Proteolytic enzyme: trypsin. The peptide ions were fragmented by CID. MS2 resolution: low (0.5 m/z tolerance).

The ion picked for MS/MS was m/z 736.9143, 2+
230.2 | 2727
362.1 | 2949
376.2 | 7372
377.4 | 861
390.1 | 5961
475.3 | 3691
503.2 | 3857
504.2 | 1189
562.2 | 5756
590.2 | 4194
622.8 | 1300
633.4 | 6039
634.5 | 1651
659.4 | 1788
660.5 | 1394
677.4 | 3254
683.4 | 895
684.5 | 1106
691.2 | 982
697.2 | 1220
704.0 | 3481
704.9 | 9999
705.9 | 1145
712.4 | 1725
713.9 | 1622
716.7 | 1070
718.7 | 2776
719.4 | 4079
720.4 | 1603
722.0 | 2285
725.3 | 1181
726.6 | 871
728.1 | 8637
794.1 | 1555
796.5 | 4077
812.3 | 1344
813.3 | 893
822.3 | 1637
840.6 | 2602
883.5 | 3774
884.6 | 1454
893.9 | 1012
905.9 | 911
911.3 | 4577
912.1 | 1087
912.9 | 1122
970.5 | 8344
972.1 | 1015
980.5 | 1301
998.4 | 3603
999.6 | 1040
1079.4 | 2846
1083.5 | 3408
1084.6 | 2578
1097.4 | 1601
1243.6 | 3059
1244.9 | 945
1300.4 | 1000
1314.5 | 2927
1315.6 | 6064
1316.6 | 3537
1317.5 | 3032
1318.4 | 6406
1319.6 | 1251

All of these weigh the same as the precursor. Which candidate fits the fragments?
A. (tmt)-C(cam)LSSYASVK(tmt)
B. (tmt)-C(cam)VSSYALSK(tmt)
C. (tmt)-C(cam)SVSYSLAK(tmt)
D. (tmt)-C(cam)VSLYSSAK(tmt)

Option: A; peptide: (tmt)-C(cam)LSSYASVK(tmt).

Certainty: very high
Peak labels: {"a1": 362.1, "y1": 376.2, "b1": 390.1, "y2": 475.3, "b2": 503.2, "b2 isotope": 504.2, "a3 or y3": 562.2, "b3": 590.2, "y4": 633.4, "y4 isotope": 634.5, "b4": 677.4, "parent-18^2+": 728.1, "y5": 796.5, "a5": 812.3, "b5-18": 822.3, "y6": 883.5, "y6 isotope": 884.6, "b6": 911.3, "b6 isotope": 912.1, "y7": 970.5, "b7-18": 980.5, "b7": 998.4, "b7 isotope": 999.6, "b8-18": 1079.4, "y8": 1083.5, "y8 isotope": 1084.6, "b8": 1097.4}